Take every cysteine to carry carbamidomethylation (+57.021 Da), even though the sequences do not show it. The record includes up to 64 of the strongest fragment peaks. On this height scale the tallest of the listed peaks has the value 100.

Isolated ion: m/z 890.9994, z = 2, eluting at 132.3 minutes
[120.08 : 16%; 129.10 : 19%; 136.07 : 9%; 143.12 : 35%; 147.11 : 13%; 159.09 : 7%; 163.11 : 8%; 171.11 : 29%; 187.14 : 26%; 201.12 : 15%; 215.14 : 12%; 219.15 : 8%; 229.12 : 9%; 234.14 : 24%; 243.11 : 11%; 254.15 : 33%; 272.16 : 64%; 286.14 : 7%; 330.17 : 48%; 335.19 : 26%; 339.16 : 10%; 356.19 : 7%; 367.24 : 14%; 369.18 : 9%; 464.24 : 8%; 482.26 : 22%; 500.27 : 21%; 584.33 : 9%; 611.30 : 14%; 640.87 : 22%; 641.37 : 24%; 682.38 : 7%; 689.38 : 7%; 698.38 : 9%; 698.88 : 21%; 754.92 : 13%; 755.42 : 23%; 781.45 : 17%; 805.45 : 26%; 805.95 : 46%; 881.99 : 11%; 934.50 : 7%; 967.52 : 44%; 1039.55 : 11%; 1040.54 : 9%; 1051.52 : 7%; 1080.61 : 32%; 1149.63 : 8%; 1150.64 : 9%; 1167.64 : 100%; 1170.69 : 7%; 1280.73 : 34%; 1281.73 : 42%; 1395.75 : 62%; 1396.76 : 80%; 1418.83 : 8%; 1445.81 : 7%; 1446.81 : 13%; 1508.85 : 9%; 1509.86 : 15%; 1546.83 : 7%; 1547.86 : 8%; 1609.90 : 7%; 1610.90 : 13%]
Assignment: KSLPVHNKTSGEVLGSK
P(correct): 60%
Other contenders: none of these, 40%
Observed mass: 1779.984 Da
Annotated peaks:
[120.08 : 16% none; 129.10 : 19% y1-H2O; 136.07 : 9% none; 143.12 : 35% none; 147.11 : 13% y1; 159.09 : 7% none; 163.11 : 8% none; 171.11 : 29% none; 187.14 : 26% none; 201.12 : 15% none; 215.14 : 12% none; 219.15 : 8% none; 229.12 : 9% none; 234.14 : 24% y2; 243.11 : 11% none; 254.15 : 33% none; 272.16 : 64% none; 286.14 : 7% none; 330.17 : 48% none; 335.19 : 26% none; 339.16 : 10% none; 356.19 : 7% none; 367.24 : 14% none; 369.18 : 9% none; 464.24 : 8% none; 482.26 : 22% none; 500.27 : 21% none; 584.33 : 9% none; 611.30 : 14% none; 640.87 : 22% none; 641.37 : 24% none; 682.38 : 7% none; 689.38 : 7% y7; 698.38 : 9% none; 698.88 : 21% none; 754.92 : 13% none; 755.42 : 23% none; 781.45 : 17% none; 805.45 : 26% none; 805.95 : 46% none; 881.99 : 11% prec-H2O(2+); 934.50 : 7% none; 967.52 : 44% none; 1039.55 : 11% none; 1040.54 : 9% none; 1051.52 : 7% none; 1080.61 : 32% none; 1149.63 : 8% b11; 1150.64 : 9% b11 isotope; 1167.64 : 100% none; 1170.69 : 7% none; 1280.73 : 34% none; 1281.73 : 42% none; 1395.75 : 62% none; 1396.76 : 80% none; 1418.83 : 8% none; 1445.81 : 7% none; 1446.81 : 13% none; 1508.85 : 9% none; 1509.86 : 15% none; 1546.83 : 7% none; 1547.86 : 8% b15; 1609.90 : 7% none; 1610.90 : 13% none]

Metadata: Organism of origin: Homo sapiens. Sample details: strain: HEK293T; material: cells; genotype: 3x-FLAG-viperin overexpression; treatment: anti-FLAG pull-down; extract: anti-FLAG immunoprecipitation. Cleavage enzyme: trypsin. Recorded with HCD fragmentation (instrument: Orbitrap Fusion).